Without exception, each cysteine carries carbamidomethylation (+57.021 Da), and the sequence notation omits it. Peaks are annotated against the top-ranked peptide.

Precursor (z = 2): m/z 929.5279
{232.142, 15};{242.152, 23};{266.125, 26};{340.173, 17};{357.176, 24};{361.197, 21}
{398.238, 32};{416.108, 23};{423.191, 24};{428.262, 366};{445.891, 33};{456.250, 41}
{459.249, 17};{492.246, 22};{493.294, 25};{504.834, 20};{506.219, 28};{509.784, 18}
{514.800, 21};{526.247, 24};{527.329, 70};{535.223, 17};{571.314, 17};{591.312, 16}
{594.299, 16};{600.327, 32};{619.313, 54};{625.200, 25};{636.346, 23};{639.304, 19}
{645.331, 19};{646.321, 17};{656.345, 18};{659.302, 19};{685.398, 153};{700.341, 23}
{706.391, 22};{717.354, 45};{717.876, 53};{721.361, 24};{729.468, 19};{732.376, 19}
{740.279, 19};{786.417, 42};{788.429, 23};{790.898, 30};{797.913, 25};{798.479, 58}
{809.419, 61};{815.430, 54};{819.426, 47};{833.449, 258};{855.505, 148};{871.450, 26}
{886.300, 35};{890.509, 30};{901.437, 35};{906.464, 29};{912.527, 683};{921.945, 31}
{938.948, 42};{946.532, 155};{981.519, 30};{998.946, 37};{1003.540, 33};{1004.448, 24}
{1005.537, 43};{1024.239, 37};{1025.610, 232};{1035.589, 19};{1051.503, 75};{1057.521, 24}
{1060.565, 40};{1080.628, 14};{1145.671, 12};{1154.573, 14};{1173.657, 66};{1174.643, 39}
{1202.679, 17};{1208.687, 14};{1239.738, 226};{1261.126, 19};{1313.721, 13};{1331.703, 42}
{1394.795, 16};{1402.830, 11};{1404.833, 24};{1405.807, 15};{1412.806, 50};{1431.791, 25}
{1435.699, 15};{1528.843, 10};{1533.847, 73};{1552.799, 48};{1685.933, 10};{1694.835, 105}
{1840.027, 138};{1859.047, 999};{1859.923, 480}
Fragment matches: 232.142 y2, 428.262 y4, 527.329 y5, 685.398 y7, 798.479 y8, 855.505 y9, 912.527 y10, 1025.610 y11, 1239.738 y12, 1402.830 y13, 242.152 b2, 357.176 b3, 456.250 b4, 619.313 b5, 833.449 b6, 946.532 b7, 1003.540 b8, 1060.565 b9, 1173.657 b10, 1331.703 b12, 815.430 b6-H2O, 1313.721 b12-H2O, 1412.806 b13-H2O, 591.312 a5
Sequence: LQDVYK[hydroxyisobutyryl]IGGIGTVPVGR
Match confidence: high, 90%
Mods: hydroxyisobutyrylation on K6
Monoisotopic mass: 1857.0360 Da
Explained intensity: 44%
Cleavages seen: 12 of 16
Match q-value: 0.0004
Precursor neutral mass: 1857.041 Da
Cleavage: one end was not made by the enzyme

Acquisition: The sample was taken from Mus musculus. Conditions of this sample: material: kidney. Digestion protease: trypsin. Note that the instrument was timsTOF Pro. Peaks come from MaxQuant's processed lists, in which most multiply charged fragments are given as 1+.